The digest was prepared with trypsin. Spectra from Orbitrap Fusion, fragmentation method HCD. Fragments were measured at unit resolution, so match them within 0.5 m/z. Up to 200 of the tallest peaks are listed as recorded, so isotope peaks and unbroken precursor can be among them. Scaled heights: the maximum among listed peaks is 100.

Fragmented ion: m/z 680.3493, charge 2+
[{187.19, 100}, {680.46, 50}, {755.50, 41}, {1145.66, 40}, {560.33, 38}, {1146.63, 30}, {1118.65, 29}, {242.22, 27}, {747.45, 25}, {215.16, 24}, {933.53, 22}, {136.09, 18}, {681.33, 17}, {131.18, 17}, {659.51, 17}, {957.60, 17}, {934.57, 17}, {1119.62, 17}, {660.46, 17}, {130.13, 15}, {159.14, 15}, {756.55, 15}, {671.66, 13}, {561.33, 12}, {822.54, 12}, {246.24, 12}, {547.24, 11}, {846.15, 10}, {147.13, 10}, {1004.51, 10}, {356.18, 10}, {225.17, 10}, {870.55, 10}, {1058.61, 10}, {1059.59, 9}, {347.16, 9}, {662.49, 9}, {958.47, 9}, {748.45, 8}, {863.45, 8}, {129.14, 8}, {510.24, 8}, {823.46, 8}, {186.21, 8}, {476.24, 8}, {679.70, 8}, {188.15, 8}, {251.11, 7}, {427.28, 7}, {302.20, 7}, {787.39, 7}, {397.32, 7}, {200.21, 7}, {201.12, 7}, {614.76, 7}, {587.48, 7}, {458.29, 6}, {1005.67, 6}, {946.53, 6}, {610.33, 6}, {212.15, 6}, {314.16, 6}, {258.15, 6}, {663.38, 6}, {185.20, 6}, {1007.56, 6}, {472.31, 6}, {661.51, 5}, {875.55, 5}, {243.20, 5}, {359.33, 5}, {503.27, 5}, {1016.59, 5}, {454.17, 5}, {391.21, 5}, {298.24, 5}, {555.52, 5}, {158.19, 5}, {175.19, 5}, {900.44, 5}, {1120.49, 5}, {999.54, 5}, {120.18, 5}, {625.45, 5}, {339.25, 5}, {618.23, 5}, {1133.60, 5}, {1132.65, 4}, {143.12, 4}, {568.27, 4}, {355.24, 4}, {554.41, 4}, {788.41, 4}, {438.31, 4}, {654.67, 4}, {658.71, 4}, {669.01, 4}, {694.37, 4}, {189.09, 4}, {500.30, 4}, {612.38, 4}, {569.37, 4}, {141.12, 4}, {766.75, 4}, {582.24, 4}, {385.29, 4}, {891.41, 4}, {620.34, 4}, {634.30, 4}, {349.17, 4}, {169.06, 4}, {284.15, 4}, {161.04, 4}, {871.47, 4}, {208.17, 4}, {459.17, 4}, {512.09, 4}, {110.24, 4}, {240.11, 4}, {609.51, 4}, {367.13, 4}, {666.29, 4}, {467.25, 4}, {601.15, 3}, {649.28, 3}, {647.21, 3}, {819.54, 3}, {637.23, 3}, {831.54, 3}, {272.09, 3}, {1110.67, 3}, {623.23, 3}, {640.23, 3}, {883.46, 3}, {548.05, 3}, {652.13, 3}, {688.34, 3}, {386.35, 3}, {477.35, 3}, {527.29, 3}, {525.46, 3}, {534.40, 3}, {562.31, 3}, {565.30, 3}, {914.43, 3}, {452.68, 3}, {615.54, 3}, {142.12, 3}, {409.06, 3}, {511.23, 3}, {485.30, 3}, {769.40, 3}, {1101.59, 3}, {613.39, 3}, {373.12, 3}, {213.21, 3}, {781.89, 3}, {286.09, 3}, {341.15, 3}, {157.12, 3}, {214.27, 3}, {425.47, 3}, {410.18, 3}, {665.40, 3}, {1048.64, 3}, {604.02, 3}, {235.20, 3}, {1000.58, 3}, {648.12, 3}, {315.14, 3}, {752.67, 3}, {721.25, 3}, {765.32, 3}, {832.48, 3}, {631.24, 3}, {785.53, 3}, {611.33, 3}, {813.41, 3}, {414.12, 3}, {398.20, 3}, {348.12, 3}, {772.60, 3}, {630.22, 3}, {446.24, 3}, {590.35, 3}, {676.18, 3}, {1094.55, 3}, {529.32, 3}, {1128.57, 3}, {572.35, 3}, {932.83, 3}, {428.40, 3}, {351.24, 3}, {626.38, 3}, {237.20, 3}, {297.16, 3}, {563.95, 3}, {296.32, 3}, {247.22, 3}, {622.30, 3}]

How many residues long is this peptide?
A total of 12 residues.

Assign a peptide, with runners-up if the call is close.
LQNAWSLAEAEK
Match probability: 0.99

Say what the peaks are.
129.14 y(1)-H2O, 130.13 y(1)-NH3, 147.13 y(1), 159.14 imm W, 225.17 b(2)-NH3, 242.22 b(2), 339.25 b(3)-NH3, 347.16 y(3), 356.18 b(3), 427.28 b(4), 428.40 b(4) iso1, 476.24 y(4), 477.35 y(4) iso1, 547.24 y(5), 548.05 y(5) iso1, 660.46 y(6), 661.51 y(6) iso1, 671.66 prec-H2O²⁺, 747.45 y(7), 748.45 y(7) iso1, 813.41 b(7), 933.53 y(8), 934.57 y(8) iso1, 1004.51 y(9), 1005.67 y(9) iso1, 1118.65 y(10), 1119.62 y(10) iso1

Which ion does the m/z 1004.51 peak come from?
Assignment for m/z 1004.51: y(9), i.e. the last 9 residues (AWSLAEAEK), charge 1+.